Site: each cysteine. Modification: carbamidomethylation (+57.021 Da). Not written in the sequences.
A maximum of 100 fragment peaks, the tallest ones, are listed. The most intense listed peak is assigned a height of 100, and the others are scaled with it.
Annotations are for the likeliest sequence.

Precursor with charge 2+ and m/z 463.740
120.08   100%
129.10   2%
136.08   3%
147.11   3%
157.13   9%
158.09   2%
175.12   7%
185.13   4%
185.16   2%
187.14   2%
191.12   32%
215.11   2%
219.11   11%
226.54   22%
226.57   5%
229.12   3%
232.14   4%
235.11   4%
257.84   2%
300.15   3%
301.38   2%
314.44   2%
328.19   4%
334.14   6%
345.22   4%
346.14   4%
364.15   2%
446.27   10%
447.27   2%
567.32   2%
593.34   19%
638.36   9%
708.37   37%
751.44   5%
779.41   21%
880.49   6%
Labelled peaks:
| m/z | ion |
|---|---|
| 175.12 | y1 +R |
| 232.14 | y2 +G |
| 345.22 | y3 +I |
| 446.27 | y4 +T |
| 593.34 | y5 +F |
| 708.37 | y6 +D |
| 779.41 | y7 +A |
| 219.11 | b2 +FA |
| 334.14 | b3 +D |
| 158.09 | y1-17 |
| 215.11 | y2-17 |
| 328.19 | y3-17 |
| 191.12 | a2 |
| 120.08 | F immonium |
Possible peptides:
  FADFTIGR (prob. 0.99)
Elemental formula: C43H63N11O12
Calculated monoisotopic mass: 925.4658 Da
Matched intensity: 72%
Bond coverage: 7 of 7
Order not fixed by the main ion series: none

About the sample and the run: Species of origin: Fomitopsis pinicola. Proteins were digested with trypsin. The measurements were made on Orbitrap Exploris 480.